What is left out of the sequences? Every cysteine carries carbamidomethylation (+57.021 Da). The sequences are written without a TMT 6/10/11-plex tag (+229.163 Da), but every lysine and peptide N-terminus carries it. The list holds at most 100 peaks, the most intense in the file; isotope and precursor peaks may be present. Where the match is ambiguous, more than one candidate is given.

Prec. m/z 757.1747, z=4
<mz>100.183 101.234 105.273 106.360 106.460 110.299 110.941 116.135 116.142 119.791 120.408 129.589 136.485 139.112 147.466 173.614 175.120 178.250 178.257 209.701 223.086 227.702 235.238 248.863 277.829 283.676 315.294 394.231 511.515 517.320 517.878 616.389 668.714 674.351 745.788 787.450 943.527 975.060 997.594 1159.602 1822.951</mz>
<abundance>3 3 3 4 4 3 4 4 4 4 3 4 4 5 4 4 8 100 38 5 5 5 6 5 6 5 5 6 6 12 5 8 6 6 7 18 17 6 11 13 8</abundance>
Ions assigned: 175.120 -> y1+ | 517.320 -> b3+ | 616.389 -> b4+ | 674.351 -> y5+ | 787.450 -> b6+ | 943.527 -> y8+ | 997.594 -> b8+ | 1159.602 -> y10+
Leading candidate: SSLVNGPLLLTETAQLSEGVLEEIQR [0.90]
PTMs: only the fixed ones | Chemical formula: C129[13C]4H226N33[15N]O45 | Calculated monoisotopic mass: 3024.6546 Da | Precursor mass error: +5.0 ppm | Explained intensity: 24% | Cleavages seen: 8 of 25 | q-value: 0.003 | From protein: Glycoside hydrolase family 18 (Dhaf_4489, B8FWJ2) | Residues: 87-112 | Observed mass: 3024.670 Da | Residues the ladder does not order: S1-L3, N5-G6, P7-L8, L9-L16, S17-E18, G19-L21, E22-Q25

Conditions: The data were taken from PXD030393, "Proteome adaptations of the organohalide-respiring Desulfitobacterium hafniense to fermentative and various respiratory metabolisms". Sample from Desulfitobacterium hafniense DCB-2. Conditions of this sample: strain: DCB-2; material: cells; extract: OFF-Gel peptide fraction; fraction: 01. The peptides result from digestion with trypsin. How were the spectra acquired? On Orbitrap Fusion Lumos, using HCD.